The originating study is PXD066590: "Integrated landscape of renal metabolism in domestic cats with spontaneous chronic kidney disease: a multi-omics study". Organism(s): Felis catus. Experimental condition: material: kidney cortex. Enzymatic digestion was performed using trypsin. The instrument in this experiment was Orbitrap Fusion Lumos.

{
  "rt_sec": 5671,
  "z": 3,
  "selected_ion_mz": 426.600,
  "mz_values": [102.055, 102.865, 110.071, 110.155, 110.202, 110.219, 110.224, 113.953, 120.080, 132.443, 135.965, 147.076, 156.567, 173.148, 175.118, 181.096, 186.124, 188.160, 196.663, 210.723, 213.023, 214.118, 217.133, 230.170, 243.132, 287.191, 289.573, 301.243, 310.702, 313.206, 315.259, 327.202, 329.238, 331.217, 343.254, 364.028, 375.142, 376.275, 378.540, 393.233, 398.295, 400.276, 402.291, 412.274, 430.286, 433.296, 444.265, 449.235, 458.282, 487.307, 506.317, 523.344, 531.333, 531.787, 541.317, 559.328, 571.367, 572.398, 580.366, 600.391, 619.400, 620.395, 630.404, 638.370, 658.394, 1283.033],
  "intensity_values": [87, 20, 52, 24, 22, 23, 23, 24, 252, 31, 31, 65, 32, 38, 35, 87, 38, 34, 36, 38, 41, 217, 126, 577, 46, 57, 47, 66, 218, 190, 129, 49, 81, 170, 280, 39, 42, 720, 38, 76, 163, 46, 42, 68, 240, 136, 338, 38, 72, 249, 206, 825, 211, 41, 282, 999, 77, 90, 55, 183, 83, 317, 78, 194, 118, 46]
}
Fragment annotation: y1 = 376.28, y2 = 523.34, y3 = 620.40, y3(2+) = 310.70, b1 = 331.22, b2 = 430.29, b3 = 559.33, b4 = 658.39, y2-17 = 506.32, b2-18 = 412.27, b3-18 = 541.32, a2 = 402.29, a3 = 531.33, a4 = 630.40, immonium E = 102.06, immonium F = 120.08, cleaved tag = 230.17
Peptide call: (tmt)-TVEVPFK(tmt) (prob. 95%)
Formula: C55[13C]8H102N10[15N]2O15
Calculated monoisotopic mass: 1276.7797 Da
From protein: GMP reductase (GMPR2, A0ABI8A1I7)
Location: 264-270
Precursor neutral mass: 1276.778 Da
Stretches of unproven order: none